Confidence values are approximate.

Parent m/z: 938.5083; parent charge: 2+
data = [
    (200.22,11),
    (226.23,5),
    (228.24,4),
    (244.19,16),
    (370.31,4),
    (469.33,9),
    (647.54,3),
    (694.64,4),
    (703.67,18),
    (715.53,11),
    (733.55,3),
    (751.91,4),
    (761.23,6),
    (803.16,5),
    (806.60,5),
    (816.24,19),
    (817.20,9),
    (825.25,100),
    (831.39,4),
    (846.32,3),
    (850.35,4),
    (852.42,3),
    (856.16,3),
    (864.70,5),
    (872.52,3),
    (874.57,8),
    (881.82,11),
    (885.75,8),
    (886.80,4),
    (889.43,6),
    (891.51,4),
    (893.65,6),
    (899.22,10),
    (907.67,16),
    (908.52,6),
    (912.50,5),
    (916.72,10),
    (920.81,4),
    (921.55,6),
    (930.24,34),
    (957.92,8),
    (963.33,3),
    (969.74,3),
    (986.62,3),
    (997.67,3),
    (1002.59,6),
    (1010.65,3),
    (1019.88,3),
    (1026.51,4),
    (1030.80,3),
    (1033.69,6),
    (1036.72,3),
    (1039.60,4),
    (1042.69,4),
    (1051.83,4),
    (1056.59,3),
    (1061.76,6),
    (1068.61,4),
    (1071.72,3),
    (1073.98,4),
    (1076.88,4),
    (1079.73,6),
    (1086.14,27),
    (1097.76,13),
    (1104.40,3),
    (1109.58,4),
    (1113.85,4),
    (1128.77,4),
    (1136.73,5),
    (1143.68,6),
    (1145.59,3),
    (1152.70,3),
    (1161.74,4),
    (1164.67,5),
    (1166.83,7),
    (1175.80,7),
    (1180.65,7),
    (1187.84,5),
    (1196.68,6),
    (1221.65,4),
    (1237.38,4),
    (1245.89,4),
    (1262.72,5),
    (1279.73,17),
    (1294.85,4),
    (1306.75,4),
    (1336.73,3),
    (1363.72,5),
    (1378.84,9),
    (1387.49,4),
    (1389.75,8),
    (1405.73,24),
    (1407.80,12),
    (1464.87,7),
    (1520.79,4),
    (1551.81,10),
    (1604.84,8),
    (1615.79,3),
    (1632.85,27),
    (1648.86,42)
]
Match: NLPSGKNYLRYTPQPK, probability 99%
Molecular formula: C85H134N24O24
Theoretical neutral mass: 1875.0003 Da
Intensity explained: 40%
From protein: Peroxiredoxin-6 (PRDX6, A0A6J0U2T5)
Residues: 209-224
Protein's organism: Pogona vitticeps
Measured neutral mass: 1875.002 Da
Residues the ladder does not order: G5-K6, N7-Y8, T12-Q14, P15-K16
Peak identities: 244.19 [y2], 889.43 [y7], 1002.59 [y8], 1279.73 [y10], 1464.87 [y12], 1551.81 [y13], 1648.86 [y14], 825.25 [y14++], 881.82 [y15++], 228.24 [b2], 874.57 [b8], 1143.68 [b10], 1306.75 [b11], 1632.85 [b14], 226.23 [y2-H2O], 1262.72 [y10-NH3], 1615.79 [b14-NH3], 200.22 [a2], 1604.84 [a14], 469.33 [y4 or b5], 1389.75 [b12-H2O or y11-H2O], 1407.80 [y11 or b12]

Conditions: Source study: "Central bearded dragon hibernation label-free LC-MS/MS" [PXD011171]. Species sampled: Pogona vitticeps. Digestion of the proteins employed trypsin. Tandem mass spectra were obtained on Orbitrap Fusion Lumos. Fragments were measured at unit resolution, so match them within 0.5 m/z.